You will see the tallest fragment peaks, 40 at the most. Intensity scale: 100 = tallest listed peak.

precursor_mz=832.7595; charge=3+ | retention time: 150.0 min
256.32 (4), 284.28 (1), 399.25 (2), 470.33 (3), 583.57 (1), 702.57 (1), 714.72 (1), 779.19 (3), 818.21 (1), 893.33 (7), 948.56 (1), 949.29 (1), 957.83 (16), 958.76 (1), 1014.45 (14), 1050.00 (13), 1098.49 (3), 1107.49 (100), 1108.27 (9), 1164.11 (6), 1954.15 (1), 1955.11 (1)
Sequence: [Carbamidomethyl]-LIDALEDLEDVQNVFHNVDLK
How sure: 35%
Not ruled out: something unlisted - 65%
Precursor neutral mass: 2495.257 Da
Assignments: [(256.32, "a2"), (284.28, "b2"), (399.25, "b3"), (470.33, "b4"), (779.19, "y13(2+)"), (893.33, "y15(2+)"), (957.83, "y16(2+)"), (1014.45, "y17(2+)"), (1050.00, "y18(2+)"), (1107.49, "y19(2+)")]

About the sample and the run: Source organism: Staphylococcus aureus subsp. aureus str. Newman. Conditions of this sample: strain: Newman; material: cells; medium: chemically defined medium without methionine; treatment: methionine addition after methionine deprivation; dose: 10 mM methionine; time: 60 min after methionine addition; method: Orbitrap Elite, label-free. Cleavage enzyme: trypsin. The data were collected using CID fragmentation. Fragments were measured at unit resolution, so match them within 0.5 m/z.